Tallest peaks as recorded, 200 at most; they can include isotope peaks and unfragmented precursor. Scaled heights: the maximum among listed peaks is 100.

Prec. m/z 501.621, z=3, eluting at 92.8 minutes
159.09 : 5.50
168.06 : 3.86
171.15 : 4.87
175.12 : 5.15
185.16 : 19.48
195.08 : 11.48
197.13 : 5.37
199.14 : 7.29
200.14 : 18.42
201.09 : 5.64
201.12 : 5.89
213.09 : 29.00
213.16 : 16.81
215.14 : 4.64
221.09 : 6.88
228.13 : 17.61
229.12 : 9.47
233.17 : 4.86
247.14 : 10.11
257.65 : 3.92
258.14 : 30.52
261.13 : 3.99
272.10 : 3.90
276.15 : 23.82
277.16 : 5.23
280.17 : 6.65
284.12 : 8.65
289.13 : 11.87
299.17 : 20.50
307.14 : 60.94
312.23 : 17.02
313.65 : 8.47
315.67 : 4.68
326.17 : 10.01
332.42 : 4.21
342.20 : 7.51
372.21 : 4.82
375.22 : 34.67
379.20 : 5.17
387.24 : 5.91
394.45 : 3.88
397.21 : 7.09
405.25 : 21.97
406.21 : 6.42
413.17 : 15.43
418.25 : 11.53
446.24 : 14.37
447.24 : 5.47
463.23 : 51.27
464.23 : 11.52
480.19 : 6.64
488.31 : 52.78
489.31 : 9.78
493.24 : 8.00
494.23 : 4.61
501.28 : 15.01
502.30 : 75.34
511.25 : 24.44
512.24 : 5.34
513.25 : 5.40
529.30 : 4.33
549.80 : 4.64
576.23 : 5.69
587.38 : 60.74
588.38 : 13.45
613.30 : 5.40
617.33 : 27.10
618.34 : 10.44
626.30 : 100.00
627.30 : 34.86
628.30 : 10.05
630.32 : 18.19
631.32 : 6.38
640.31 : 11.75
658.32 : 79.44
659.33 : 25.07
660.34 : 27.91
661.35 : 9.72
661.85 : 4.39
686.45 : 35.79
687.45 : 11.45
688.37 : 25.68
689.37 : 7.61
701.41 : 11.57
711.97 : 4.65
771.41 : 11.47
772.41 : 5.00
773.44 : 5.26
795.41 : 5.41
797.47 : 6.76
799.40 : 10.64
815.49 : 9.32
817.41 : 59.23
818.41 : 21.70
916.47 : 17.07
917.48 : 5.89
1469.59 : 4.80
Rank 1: KLYPDAEVVLVEK
Reliability: secure, 99%
Protein: Sulfide dehydrogenase, flavoprotein subunit (fccB', O66600)
Residues: 56-68
Taxon: Aquifex aeolicus
Precursor neutral mass: 1501.841 Da
Order taken from the database: K1-Y3, P4-D5, E12-K13
Interpreted peaks: y2-H2O (258.14), y2 (276.15), y2 M+1 (277.16), int PDA (284.12), int VVL (312.23), int LVE (342.20), y3 (375.22), b3-H2O (387.24), b3 (405.25), int PDAE (413.17), y4 (488.31), y4 M+1 (489.31), y10^2+ (549.80), y5 (587.38), y5 M+1 (588.38), b5 (617.33), b5 M+1 (618.34), y6 (686.45), y6 M+1 (687.45), b6 (688.37), b6 M+1 (689.37), y7-H2O (797.47), b7-H2O (799.40), y7 (815.49), b7 (817.41), b7 M+1 (818.41), b8 (916.47), b8 M+1 (917.48)

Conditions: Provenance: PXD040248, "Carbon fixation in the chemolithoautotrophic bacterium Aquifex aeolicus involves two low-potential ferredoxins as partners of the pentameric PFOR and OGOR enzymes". Species sampled: Aquifex aeolicus. Sample details: strain: VF5; material: cells; medium: SME mineral medium with H2/CO2 and thiosulfate; time: late exponential phase; extract: soluble fraction. Protein cleavage by trypsin. Instrument = Q Exactive; fragmentation = HCD.